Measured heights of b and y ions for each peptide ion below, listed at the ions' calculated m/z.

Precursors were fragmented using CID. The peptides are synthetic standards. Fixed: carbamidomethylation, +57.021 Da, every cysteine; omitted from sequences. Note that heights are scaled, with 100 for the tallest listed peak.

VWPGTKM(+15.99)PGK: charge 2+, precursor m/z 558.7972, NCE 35
286.155 14 b2
301.187 2 y3
416.223 100 y8^2+
440.229 2 b4
485.744 1 b9^2+
509.263 6 y9^2+
541.277 15 b5
677.365 1 y6
734.387 2 y7
816.407 1 b7
831.439 42 y8
970.482 5 b9

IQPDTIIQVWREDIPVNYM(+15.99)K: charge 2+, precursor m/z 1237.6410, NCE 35
457.212 3 y3
571.254 6 y4
767.376 47 y6
880.460 21 y7
1008.572 3 b9
1011.030 21 y16^2+
1117.070 41 y18^2+
1124.529 3 y9
1194.652 6 b10
1280.630 6 y10
1350.753 6 b11
1466.710 21 y11
1479.795 6 b12
1565.778 3 y12
1594.822 53 b13
1693.837 6 y13
1707.906 100 b14
1904.028 9 b16

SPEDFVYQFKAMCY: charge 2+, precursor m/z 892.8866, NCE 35
314.135 3 b3
342.112 32 y2
429.162 10 b4
473.152 8 y3
474.209 3 y7^2+
544.189 4 y4
576.230 14 b5
656.814 20 b11^2+
672.284 43 y5
675.298 38 b6
722.334 4 b12^2+
736.323 2 y11^2+
800.844 1 y12^2+
802.350 28 b13^2+
819.353 48 y6
838.362 20 b7
849.371 7 y13^2+
947.411 29 y7
966.420 22 b8
1110.475 100 y8
1113.489 34 b9
1209.543 27 y9
1241.584 15 b10
1312.621 22 b11
1356.612 12 y10
1443.661 66 b12
1471.638 8 y11
1600.681 2 y12

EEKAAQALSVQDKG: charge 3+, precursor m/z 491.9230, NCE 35
204.134 5 y2
273.648 5 y5^2+
317.164 10 y6^2+
319.161 7 y3
329.164 4 b6^2+
364.682 21 b7^2+
373.706 14 y7^2+
387.187 2 b3
409.224 4 y8^2+
421.224 36 b8^2+
447.220 37 y4
458.225 6 b4
464.740 17 b9^2+
473.254 7 y9^2+
508.772 2 y10^2+
514.275 5 b10^2+
529.262 2 b5
546.288 28 y5
578.304 5 b11^2+
633.320 100 y6
635.817 10 b12^2+
657.320 6 b6
672.859 2 y13^2+
699.865 4 b13^2+
728.357 41 b7
746.404 7 y7
817.441 4 y8
841.441 14 b8
928.473 5 b9

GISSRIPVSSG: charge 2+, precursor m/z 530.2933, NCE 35
163.071 5 y2
171.113 3 b2
250.103 19 y3
251.143 1 b5^2+
258.145 2 b3
349.172 1 y4
356.211 2 b7^2+
405.745 4 b8^2+
445.241 16 y9^2+
446.225 88 y5
449.261 11 b9^2+
492.777 40 b10^2+
501.278 20 b5
559.309 16 y6
614.362 100 b6
711.415 2 b7
715.410 2 y7
802.442 5 y8
810.483 53 b8
889.474 21 y9
897.515 20 b9

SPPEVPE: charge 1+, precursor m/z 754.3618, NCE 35
411.187 5 b4
510.256 100 b5
570.277 5 y5
607.309 2 b6

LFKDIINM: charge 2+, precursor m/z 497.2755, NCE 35
150.058 12 y1
252.644 2 b4^2+
261.160 22 b2
264.101 58 y2
365.729 3 b6^2+
377.185 19 y3
389.255 4 b3
422.750 43 b7^2+
440.733 7 y7^2+
490.269 2 y4
504.282 3 b4
605.296 7 y5
617.366 24 b5
730.450 100 b6
733.391 74 y6
844.493 45 b7
880.460 8 y7

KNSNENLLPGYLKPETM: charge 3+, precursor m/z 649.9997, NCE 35
400.698 6 b7^2+
444.220 1 b4
457.241 14 b8^2+
477.201 8 y4
505.767 1 b9^2+
518.263 100 y9^2+
534.278 2 b10^2+
574.805 5 y10^2+
605.296 8 y5
615.809 7 b11^2+
631.347 1 y11^2+
672.351 9 b12^2+
687.306 3 b6
718.380 6 y6
736.399 13 b13^2+
800.390 19 b7
849.446 7 b15^2+
881.444 3 y7
899.970 18 b16^2+
913.474 64 b8
938.465 2 y8
1035.518 40 y9

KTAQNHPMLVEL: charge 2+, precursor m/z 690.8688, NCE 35
261.145 2 y2
360.213 2 y3
429.246 2 b4
454.724 5 b8^2+
473.297 4 y4
476.750 2 y8^2+
511.266 24 b9^2+
540.779 2 y9^2+
543.289 5 b5
560.800 76 b10^2+
576.298 2 y10^2+
604.337 2 y5
625.322 100 b11^2+
626.821 13 y11^2+
680.347 21 b6
701.390 10 y6
838.449 3 y7
908.441 8 b8
952.492 2 y8
1021.525 12 b9
1120.593 14 b10
1151.588 2 y10
1252.635 5 y11